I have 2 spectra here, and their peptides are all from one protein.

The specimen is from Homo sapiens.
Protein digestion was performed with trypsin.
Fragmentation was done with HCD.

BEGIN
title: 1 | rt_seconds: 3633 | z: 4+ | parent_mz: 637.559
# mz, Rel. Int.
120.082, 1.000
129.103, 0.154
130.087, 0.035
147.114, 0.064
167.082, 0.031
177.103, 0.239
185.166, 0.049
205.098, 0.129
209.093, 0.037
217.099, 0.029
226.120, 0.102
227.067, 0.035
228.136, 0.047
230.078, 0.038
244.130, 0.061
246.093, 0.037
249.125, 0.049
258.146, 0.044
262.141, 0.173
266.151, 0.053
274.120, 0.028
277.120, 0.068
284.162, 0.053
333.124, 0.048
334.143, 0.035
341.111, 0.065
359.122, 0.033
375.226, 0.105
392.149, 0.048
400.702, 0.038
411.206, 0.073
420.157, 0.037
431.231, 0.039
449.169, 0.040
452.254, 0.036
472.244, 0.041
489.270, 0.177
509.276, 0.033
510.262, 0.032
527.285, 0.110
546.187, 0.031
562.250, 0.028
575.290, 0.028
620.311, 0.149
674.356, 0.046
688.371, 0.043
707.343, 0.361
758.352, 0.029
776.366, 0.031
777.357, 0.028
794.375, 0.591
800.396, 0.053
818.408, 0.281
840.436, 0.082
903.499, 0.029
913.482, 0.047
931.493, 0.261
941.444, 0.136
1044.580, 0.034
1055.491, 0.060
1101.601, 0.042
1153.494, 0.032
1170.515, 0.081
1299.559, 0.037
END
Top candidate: DKPSVFSGLLGFEDNFSSMNLDK
Assignment confidence: 99%
Ions assigned:
imm F	120.082
y1-H2O	129.103
y1-NH3	130.087
y1	147.114
internal GF-CO	177.103
internal GF	205.098
b2-H2O	226.120
internal NL	228.136
internal DN	230.078
b2	244.130
internal MN	246.093
internal FE-CO	249.125
internal SGL	258.146
y2	262.141
internal PSV-H2O	266.151
internal FE	277.120
internal PSV	284.162
internal SMN	333.124
internal GFE	334.143
internal EDN-H2O	341.111
internal EDN	359.122
y3	375.226
internal FED	392.149
b8-H2O++	400.702
internal SSMN	420.157
internal PSVF	431.231
internal GFED	449.169
y4-NH3	472.244
y4	489.270
b5-H2O	509.276
b5-NH3	510.262
b5	527.285
y5	620.311
b6	674.356
y6	707.343
y7-H2O	776.366
y7	794.375
b8-H2O	800.396
b8	818.408
a9	903.499
b9-H2O	913.482
b9	931.493
y8	941.444
b10	1044.580
y9	1055.491
b11	1101.601
y10-NH3	1153.494
y10	1170.515
y11	1299.559

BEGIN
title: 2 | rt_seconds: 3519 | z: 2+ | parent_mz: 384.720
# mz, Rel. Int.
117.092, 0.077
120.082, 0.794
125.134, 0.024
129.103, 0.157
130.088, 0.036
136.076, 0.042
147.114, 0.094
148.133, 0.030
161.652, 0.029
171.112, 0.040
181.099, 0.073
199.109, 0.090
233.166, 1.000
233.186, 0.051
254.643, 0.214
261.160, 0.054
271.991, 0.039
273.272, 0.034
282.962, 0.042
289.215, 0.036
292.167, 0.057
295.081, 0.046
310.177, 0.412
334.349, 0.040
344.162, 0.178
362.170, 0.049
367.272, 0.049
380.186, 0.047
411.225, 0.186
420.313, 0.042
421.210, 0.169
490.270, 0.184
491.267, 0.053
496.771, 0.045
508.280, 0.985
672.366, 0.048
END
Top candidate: FIPTYK
Assignment confidence: 90%
Ions assigned:
imm F	120.082
y1-H2O	129.103
y1-NH3	130.088
imm Y	136.076
y1	147.114
internal PT-CO	171.112
internal PT-H2O	181.099
internal PT	199.109
a2	233.166
y4++	254.643
b2	261.160
y2-H2O	292.167
y2	310.177
internal PTY-H2O	344.162
internal PTY	362.170
y3	411.225
y4-H2O	490.270
y4	508.280

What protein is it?
Inositol polyphosphate 5-phosphatase OCRL (OCRL, Q01968).

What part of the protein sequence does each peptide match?
DKPSVFSGLLGFEDNFSSMNLDK (140-162), FIPTYK (473-478).

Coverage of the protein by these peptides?
Out of 901 residues, 29; that is 3%.